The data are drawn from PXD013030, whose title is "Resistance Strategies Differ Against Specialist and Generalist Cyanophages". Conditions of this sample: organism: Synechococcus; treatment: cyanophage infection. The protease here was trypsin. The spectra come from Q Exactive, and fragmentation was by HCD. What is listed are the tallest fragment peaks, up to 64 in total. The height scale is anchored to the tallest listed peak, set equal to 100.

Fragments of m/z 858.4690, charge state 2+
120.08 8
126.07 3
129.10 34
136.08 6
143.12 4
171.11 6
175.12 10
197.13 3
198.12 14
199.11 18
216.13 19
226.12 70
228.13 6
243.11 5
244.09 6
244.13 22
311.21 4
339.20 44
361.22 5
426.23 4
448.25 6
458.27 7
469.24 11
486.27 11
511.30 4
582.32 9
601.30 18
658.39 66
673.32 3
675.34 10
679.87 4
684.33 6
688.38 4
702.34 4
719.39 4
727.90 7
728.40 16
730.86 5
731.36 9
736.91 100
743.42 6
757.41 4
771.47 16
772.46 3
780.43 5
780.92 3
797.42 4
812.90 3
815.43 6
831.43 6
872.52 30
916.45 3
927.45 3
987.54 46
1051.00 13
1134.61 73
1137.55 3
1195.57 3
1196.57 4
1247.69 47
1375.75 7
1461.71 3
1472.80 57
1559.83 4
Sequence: [Carbamidomethyl]-VSPQLFDTLPLSSVR, 85%; or anything else, 15%
Modified residues: carbamidomethylation on the N-terminus
Molecular formula: C77H126N20O24
Monoisotopic mass: 1714.9254 Da
Precursor error: -1.1 ppm
Matched intensity: 80%
Backbone bonds with an ion: 12 of 14
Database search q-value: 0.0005
Precursor neutral mass: 1714.923 Da
Residues the ladder does not order: P10-L11, S13-V14
Peak labels: y13^2+ = 736.91, y10 = 1134.61, b2-H2O = 226.12, y6 = 658.39, y13 = 1472.80, y11 = 1247.69, y9 = 987.54, internal PQL = 339.20, a1 = 129.10, y8 = 872.52, b2 = 244.13, a2 = 216.13, internal PQLFD = 601.30, y13-NH3^2+ = 728.40, y7 = 771.47, b4 = 469.24, internal PQLF = 486.27, y1 = 175.12, b5 = 582.32, imm. F = 120.08, y13-H2O^2+ = 727.90, y12 = 1375.75, y4 = 448.25, y3 = 361.22, y14^2+ = 780.43, internal SPQL = 426.23, y14 = 1559.83, y12-NH3^2+ = 679.87, internal PQLFDT = 702.34, y12^2+ = 688.38, b8-H2O = 927.45